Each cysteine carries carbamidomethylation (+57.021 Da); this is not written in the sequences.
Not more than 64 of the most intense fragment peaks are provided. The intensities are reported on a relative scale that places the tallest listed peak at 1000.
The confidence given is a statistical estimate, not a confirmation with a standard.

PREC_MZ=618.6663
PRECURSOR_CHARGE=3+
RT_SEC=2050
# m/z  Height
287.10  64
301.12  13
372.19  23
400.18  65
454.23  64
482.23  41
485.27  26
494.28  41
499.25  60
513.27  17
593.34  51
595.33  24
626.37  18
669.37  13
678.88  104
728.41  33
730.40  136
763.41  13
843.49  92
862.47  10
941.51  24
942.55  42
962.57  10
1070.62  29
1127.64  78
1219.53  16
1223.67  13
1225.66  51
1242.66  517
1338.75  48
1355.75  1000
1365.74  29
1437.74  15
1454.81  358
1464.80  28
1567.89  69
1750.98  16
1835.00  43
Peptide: DGNLVIN[+0.9840]GQVIHVFTAR
Match probability: 0.98
Chemical formula: C82H132N24O25
Calculated monoisotopic mass: 1852.9795 Da
Precursor mass error: -1.3 ppm
Explained intensity: 82%
Cleavages seen: 11 of 16
What each peak is:
287.10 b(3)
301.12 int(N[+0.9840]GQ)
372.19 a(4)
400.18 b(4)
482.23 b(5)-NH3
494.28 y(4)
499.25 b(5)
593.34 y(5)
669.37 y(12)-H2O²⁺
730.40 y(6)
843.49 y(7)
942.55 y(8)
1070.62 y(9)
1127.64 y(10)
1242.66 y(11)
1355.75 y(12)
1454.81 y(13)
1567.89 y(14)

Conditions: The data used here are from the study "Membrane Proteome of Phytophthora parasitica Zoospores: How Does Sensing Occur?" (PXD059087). The sample originates from Phytophthora nicotianae. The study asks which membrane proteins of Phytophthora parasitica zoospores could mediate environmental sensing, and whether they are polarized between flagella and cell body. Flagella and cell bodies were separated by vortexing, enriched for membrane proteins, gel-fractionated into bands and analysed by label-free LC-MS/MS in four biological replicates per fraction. Flagella and cell bodies separated, membrane proteins enriched (Mem-PER kit), SDS-PAGE gel bands trypsin-digested, C18 desalted; nanoElute C18 Aurora column, timsTOF Pro, positive DDA-PASEF, PEAKS label-free quantification. Sample conditions: material: zoospore flagella membrane fraction; time: zoospore stage; medium: V8 liquid medium, then 2% water agar for 7 days, zoospores released in water; extract: membrane-enriched (Mem-PER), SDS-PAGE gel band in-gel tryptic digest. Protease: trypsin. The instrument in this experiment was timsTOF Pro.